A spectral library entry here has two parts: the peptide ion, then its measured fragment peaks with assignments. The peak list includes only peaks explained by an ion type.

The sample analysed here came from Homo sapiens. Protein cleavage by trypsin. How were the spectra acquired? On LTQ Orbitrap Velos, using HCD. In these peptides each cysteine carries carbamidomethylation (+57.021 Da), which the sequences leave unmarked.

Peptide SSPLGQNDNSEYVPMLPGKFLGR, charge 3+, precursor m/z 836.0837
1115.635 : 100.0% (y_10)
774.459 : 77.3% (y_7)
136.075 : 47.2% (immonium Y)
229.100 : 26.4% (internal PM)
183.149 : 16.4% (internal PL-CO)
558.321 : 16.0% (y_10^2+)
342.183 : 12.2% (internal PML)
254.113 : 12.1% (b_3-H2O)
887.542 : 10.2% (y_8)
387.733 : 9.0% (y_7^2+)
1214.703 : 8.3% (y_11)
211.143 : 8.1% (internal PL)
396.222 : 8.0% (internal PLGQ)
120.080 : 7.7% (immonium F)
201.105 : 7.0% (internal PM-CO)
102.055 : 6.4% (immonium E)
147.076 : 6.3% (a_2)
677.404 : 6.1% (y_6)
1018.583 : 5.8% (y_9)
175.119 : 5.4% (y_1)
492.291 : 5.3% (y_4)
1061.520 : 4.6% (y_19^2+)
272.123 : 4.5% (b_3)
1377.763 : 4.3% (y_12)
268.164 : 4.3% (internal PLG)
175.071 : 4.1% (b_2)
625.290 : 3.9% (internal PLGQND)
357.212 : 3.7% (a_4)
385.207 : 3.5% (b_4)
1129.470 : 3.2% (b_11)
345.223 : 3.0% (y_3)
283.176 : 2.7% (internal PGK)
1292.538 : 2.7% (b_12)
104.053 : 2.6% (immonium M)
232.140 : 2.6% (y_2)
1098.610 : 2.4% (y_10-NH3)
Match probability: 99%